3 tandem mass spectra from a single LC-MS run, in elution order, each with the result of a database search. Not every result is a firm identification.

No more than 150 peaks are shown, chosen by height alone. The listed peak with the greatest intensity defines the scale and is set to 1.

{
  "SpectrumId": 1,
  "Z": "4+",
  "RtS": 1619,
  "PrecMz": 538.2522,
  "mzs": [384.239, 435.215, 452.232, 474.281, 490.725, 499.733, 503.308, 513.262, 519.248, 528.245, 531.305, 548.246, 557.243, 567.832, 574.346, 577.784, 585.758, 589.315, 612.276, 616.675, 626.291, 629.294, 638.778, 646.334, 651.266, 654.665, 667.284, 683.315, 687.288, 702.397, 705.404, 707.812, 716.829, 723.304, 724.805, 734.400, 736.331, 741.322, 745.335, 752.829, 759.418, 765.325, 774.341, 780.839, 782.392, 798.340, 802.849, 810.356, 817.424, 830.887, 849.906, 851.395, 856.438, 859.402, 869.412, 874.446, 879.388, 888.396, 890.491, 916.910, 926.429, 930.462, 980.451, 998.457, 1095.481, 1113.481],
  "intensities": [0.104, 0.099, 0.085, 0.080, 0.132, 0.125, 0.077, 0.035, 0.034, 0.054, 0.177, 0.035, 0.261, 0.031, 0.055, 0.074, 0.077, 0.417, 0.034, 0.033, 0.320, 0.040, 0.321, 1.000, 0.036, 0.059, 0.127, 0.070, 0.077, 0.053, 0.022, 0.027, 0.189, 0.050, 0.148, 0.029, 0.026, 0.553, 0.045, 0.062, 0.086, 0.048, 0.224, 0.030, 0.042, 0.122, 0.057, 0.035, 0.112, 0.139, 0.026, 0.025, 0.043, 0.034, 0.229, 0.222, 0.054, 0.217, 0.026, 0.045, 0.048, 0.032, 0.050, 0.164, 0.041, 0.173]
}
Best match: [+57.0215]-RIGFDLDYDEKDSSYNR
Match probability: 50%
Not ruled out: RIGFDLD[+57.0215]YDEKDSSYNR (confidence 5%)
Positional isomers that this scan does not fully resolve.
Explained peaks for the first candidate:
b5+	646.334
y6+	741.322
y10++	638.778
y5+	626.291
y9++	557.243
y7+	869.412
b7+	874.446
b4+	531.305
y9+	1113.481
y8+	998.457
y8-H2O++	490.725
y8++	499.733
b3+	384.239
y7++	435.215
b6+	759.418
y3+	452.232
y11-H2O++	687.288
a4+	503.308
y12++	752.829
y6-H2O+	723.304
y8-H2O+	980.451
b7-H2O+	856.438
y9-H2O+	1095.481
y9-H2O++	548.246
y13++	810.356
y7-H2O+	851.395

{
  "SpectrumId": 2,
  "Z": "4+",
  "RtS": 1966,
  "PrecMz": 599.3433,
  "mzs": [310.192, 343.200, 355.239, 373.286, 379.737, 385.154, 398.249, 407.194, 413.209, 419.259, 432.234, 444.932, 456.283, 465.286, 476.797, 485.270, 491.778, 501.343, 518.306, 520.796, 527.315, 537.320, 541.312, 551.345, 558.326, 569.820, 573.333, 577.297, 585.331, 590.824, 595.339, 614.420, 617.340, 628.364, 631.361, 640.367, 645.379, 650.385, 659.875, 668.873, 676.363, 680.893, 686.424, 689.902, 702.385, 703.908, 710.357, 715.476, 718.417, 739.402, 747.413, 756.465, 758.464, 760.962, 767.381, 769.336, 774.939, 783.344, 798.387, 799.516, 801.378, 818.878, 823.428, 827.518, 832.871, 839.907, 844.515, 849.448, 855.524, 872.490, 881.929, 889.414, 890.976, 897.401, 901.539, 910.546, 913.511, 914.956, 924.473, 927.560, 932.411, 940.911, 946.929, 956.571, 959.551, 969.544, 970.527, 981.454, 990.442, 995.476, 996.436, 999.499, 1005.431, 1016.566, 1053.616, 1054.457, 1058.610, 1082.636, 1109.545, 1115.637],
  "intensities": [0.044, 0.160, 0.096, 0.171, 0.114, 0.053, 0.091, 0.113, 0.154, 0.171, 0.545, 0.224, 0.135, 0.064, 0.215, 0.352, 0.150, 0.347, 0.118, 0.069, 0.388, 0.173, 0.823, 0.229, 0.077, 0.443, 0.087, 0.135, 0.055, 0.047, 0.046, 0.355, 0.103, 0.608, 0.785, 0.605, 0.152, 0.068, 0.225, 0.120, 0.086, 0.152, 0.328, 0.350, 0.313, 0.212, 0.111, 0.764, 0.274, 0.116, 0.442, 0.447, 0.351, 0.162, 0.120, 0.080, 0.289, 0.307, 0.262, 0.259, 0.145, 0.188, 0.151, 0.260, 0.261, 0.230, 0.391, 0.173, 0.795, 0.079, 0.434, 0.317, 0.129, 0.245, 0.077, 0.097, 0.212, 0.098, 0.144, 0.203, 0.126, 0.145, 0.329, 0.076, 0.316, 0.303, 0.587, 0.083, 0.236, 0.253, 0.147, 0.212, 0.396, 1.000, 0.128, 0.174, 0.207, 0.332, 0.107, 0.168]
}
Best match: RFQPVKVPEPTVDE[+57.0215]TIQILK
Match probability: 65%
Not ruled out: RFQPVKVPEPTVD[+57.0215]ETIQILK (confidence 5%)
Positional isomers that this scan does not fully resolve.
Explained peaks for the first candidate:
y8+	1016.566
b9++	541.312
b7+	855.524
b11-H2O++	631.361
y6+	715.476
b5+	628.364
b11++	640.367
b3+	432.234
b6+	756.465
b13++	747.413
y5+	614.420
b12++	689.902
y4+	501.343
b8++	476.797
y3+	373.286
b7-H2O++	419.259
y9+	1115.637
int(TIQ)	343.200
int(PTVD)	413.209
b12-H2O++	680.893
int(TIQI)	456.283
b15++	890.976
int(IQI)	355.239
y7+	901.539
y9++	558.326

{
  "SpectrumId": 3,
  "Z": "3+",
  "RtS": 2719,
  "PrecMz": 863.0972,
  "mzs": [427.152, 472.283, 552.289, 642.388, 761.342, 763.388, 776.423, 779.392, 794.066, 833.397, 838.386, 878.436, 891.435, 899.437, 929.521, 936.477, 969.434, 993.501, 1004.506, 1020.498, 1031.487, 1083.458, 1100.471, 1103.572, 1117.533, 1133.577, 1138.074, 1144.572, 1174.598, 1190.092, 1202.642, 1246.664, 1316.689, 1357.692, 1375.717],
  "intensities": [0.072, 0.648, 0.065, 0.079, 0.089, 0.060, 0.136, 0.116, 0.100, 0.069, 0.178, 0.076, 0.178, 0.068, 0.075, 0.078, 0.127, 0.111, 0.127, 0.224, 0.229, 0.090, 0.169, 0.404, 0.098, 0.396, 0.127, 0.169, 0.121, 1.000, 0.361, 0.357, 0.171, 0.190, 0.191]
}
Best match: AHPD[+57.0215]VFNMMLQILEDGRLTDSK
Match probability: 30%
Explained peaks:
y20++	1190.092
y10+	1133.577
y11+	1246.664
y9+	1020.498
y12-NH3+	1357.692
b7+	838.386
b9+	1100.471
y7+	776.423
b8+	969.434
b9-NH3+	1083.458

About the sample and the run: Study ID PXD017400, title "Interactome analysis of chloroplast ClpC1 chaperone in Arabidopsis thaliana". Derived from Arabidopsis thaliana. Proteins were subjected to digestion with trypsin. The experiment used Q Exactive as its mass spectrometer.